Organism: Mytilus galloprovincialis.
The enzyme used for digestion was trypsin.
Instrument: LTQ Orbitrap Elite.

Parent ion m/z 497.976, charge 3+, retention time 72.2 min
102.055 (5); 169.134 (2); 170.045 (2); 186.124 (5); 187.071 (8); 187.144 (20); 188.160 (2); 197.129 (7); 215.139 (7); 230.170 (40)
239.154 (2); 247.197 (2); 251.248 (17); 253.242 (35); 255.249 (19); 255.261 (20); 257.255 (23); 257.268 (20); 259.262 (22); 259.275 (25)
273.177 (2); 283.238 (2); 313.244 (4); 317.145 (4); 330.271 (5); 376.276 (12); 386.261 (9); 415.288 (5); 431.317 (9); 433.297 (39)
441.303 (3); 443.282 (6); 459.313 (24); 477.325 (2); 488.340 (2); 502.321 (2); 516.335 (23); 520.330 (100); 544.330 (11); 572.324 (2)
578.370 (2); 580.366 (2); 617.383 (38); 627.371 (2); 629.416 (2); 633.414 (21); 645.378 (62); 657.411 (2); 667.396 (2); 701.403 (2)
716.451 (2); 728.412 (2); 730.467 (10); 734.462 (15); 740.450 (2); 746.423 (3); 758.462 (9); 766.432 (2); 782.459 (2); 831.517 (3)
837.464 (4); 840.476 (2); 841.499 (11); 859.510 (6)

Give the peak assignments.
102.055 -> imm. E; 187.071 -> int GE; 187.144 -> int IT-CO; 197.129 -> int IT-H2O; 215.139 -> int IT; 230.170 -> tag ion; 376.276 -> y1; 415.288 -> y2-H2O; 431.317 -> a2; 433.297 -> y2; 441.303 -> b2-H2O; 459.313 -> b2; 488.340 -> a3; 502.321 -> y3-H2O; 516.335 -> b3; 520.330 -> y3; 544.330 -> int K(+229.16)GE; 617.383 -> a4; 627.371 -> b4-H2O; 633.414 -> y4; 645.378 -> b4; 657.411 -> int K(+229.16)GEI; 716.451 -> y5-H2O; 730.467 -> a5; 734.462 -> y5; 740.450 -> b5-H2O; 758.462 -> b5; 831.517 -> a6; 841.499 -> b6-H2O; 859.510 -> b6

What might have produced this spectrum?
TK(+229.16)GEITISGK(+229.16)
Probability correct: 99%
Other possibilities: -

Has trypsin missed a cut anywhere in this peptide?
1 left uncut: after K2.

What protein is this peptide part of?
Vitellinogen open beta-sheet domain-containing protein (MGAL_10B011716, A0A8B6HL13), residues 2535 to 2544 (other genes whose proteins hold it: 2).

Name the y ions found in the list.
y1, y2, y3, y4 and y5.